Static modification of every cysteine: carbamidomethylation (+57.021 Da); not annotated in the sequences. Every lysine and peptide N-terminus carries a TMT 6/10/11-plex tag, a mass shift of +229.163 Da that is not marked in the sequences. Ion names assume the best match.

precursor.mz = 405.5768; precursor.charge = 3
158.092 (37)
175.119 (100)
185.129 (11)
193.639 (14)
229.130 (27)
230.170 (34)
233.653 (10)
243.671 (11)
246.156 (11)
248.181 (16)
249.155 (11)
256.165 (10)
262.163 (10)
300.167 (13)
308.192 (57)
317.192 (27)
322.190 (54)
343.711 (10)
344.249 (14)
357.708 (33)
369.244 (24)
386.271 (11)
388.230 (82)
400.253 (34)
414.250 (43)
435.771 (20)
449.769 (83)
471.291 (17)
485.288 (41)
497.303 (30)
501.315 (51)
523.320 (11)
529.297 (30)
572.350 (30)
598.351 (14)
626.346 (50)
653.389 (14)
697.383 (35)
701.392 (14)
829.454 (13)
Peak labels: 175.119 = y1 | 246.156 = y2 | 317.192 = y3 | 388.230 = y4 | 501.315 = y5 | 572.350 = y6 | 701.392 = y7 | 829.454 = y8 | 386.271 = b1 | 193.639 = b1++ | 322.190 = b3++ | 357.708 = b4++ | 414.250 = b5++ | 449.769 = b6++ | 485.288 = b7++ | 158.092 = y1-NH3 | 229.130 = y2-NH3 | 300.167 = y3-NH3 | 497.303 = b2-NH3 | 249.155 = b2-NH3++ | 626.346 = b3-NH3 | 697.383 = b4-NH3 | 185.129 = internal-AL | 256.165 = internal-ALA | 230.170 = cleaved tag
Top hit: RQEALAAAR, probability 99%
Intensity explained: 75% | Bonds covered: 8 of 8 | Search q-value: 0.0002 | Protein's organism: Homo sapiens

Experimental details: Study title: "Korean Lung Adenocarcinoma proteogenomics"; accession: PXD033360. The sample under study is from Homo sapiens. Recorded for this sample: material: lung tissue; clinical group: never-smoker lung adenocarcinoma without EGFR or ALK alteration; extract: tryptic peptides, high-pH reversed-phase fraction, global proteome; fraction: 24. Enzyme: trypsin. Spectra from Q Exactive, fragmentation method HCD.